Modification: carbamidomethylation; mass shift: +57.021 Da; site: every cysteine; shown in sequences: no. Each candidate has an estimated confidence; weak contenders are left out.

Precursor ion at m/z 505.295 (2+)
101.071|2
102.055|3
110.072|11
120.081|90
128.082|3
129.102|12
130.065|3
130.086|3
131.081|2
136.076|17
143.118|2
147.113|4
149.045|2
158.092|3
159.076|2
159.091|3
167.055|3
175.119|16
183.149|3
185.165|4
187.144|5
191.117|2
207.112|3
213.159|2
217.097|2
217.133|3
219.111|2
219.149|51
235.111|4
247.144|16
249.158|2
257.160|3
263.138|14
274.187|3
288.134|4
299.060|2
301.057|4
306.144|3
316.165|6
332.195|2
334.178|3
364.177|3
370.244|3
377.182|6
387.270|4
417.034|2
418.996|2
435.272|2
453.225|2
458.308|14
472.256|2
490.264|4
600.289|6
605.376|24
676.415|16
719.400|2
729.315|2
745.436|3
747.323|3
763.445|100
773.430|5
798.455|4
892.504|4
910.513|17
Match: VFSAFALVR, 99%
Elemental formula: C49H76N12O11 | Share of listed intensity explained: 73% | Bond coverage: 8 of 8 | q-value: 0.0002 | Source protein: Peroxisomal membrane protein PEX13 (Pex13, Q9D0K1) | Organism: Mus musculus | Residues the ladder does not order: none
Fragment assignments: 175.12 is y1+; 274.19 is y2+; 387.27 is y3+; 458.31 is y4+; 605.38 is y5+; 676.42 is y6+; 763.45 is y7+; 910.51 is y8+; 247.14 is b2+; 334.18 is b3+; 158.09 is y1-NH3+; 257.16 is y2-NH3+; 370.24 is y3-NH3+; 745.44 is y7-H2O+; 892.50 is y8-H2O+; 316.17 is b3-H2O+; 219.15 is a2+; 131.08 is int(SA-CO); 159.08 is int(SA); 185.17 is int(LV-CO); 191.12 is int(AF-CO); 213.16 is int(LV); 219.11 is int(AF); 288.13 is int(FSA-H2O); 306.14 is int(FSA); 332.20 is int(FAL); 377.18 is int(SAFA); 120.08 is immonium F

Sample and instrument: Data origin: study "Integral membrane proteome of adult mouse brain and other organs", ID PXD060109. Species of origin: Mus musculus. Experimental condition: genotype: wild type; material: intestine; extract: integral membrane fraction (carbonate-extracted); time: adult. Enzymatic digestion was performed using trypsin.